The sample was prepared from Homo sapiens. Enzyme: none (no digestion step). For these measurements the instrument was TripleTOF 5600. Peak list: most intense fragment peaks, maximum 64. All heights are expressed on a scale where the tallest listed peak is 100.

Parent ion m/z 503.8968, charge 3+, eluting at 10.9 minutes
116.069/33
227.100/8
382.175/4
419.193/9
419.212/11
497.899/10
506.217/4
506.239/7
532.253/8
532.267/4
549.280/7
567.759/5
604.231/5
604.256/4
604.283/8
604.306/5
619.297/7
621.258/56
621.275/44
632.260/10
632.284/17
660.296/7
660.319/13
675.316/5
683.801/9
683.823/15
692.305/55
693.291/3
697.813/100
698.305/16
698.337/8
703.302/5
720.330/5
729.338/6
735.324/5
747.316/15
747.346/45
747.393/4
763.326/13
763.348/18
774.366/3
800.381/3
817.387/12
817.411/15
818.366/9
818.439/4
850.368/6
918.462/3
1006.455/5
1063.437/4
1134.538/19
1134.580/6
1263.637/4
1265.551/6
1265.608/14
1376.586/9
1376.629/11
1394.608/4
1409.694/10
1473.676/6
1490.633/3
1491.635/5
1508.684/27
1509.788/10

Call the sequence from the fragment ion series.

Neutral precursor mass: 1508.669 Da, from m/z 503.8968 at charge 3+.

In the y series, reading runs from the C-terminus and begins at water plus a proton (19.018):
y1 116.069: +97.051 = P
y(n) 532.253: +416.184 = a stretch of undetermined residues
y(n) 660.319: +128.066 = Q
y(n) 747.346: +87.027 = S
y(n) 818.366: +71.020 = A
Beyond the last y ion, up to the whole peptide (MH+): 691.31 = a stretch of undetermined residues

b ions in order from the N-terminus, measured from a proton (1.007):
b(n) 419.212: +418.205 = a stretch of undetermined residues
b(n) 506.239: +87.027 = S
b(n) 621.258: +115.019 = D
b(n) 692.305: +71.047 = A
b(n) 763.326: +71.021 = A
b(n) 850.368: +87.042 = S
b(n) 1134.538: +284.170 = a gap, perhaps Q + R
b(n) 1394.608: +260.070 = a gap, perhaps E + M
From the end of the b ladder to the whole peptide (MH+, less water): 97.06 = P

Given the precursor mass, the b ion at 1134.538 and the y ion at 532.253 break bonds that are 156.11 apart: R

Partial sequence: {418.205}SDAASQR{260.070}P.

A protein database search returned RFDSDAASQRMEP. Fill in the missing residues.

The gap of 418.205 is RFD, calculated 418.196.
The gap of 260.070 is ME, calculated 260.083.
Whole peptide: calculated 1508.668 Da, measured 1508.669.

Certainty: almost certain
Assignments:
- 116.069: y1 +P
- 532.253: y4 +RME
- 660.319: y5 +Q
- 747.346: y6 +S
- 818.366: y7 +A
- 419.212: b3 +RFD
- 506.239: b4 +S
- 621.258: b5 +D
- 692.305: b6 +A
- 763.326: b7 +A
- 382.175: b7++
- 850.368: b8 +S
- 1134.538: b10 +QR
- 567.759: b10++
- 1265.551: b11 +M
- 1394.608: b12 +E
- 697.813: b12++
- 227.100: y2-H2O
- 729.338: y6-H2O
- 800.381: y7-H2O
- 604.231: b5-NH3
- 1376.586: b12-H2O
- 497.899: p-H2O+++
- 698.305: b12++ isotope